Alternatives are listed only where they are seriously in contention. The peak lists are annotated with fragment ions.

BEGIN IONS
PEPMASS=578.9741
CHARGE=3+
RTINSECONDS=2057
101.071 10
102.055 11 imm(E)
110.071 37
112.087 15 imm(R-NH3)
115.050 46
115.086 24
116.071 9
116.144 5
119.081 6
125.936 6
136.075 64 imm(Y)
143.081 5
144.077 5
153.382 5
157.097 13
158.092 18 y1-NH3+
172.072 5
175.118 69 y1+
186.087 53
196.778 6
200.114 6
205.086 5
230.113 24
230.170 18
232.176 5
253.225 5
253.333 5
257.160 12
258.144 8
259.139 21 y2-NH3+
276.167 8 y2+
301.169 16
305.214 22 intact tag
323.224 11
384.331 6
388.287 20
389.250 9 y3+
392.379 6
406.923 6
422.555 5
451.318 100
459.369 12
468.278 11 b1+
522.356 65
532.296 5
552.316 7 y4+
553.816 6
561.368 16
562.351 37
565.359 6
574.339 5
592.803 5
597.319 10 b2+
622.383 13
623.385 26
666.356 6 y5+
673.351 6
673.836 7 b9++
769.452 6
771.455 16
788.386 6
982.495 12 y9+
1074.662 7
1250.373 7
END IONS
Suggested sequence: (tmtpro)-YERGSATNYITR [very strong, 99%]
Precursor error: -1.0 ppm
Bonds covered: 8 of 11
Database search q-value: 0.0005
Protein match: Pescadillo homolog (PES1, O00541)
Precursor neutral mass: 1733.900 Da

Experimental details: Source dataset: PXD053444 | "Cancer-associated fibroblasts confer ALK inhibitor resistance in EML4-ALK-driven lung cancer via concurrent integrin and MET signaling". Species: Homo sapiens. The protease used was trypsin. Instrument: Q Exactive (fragmentation by HCD).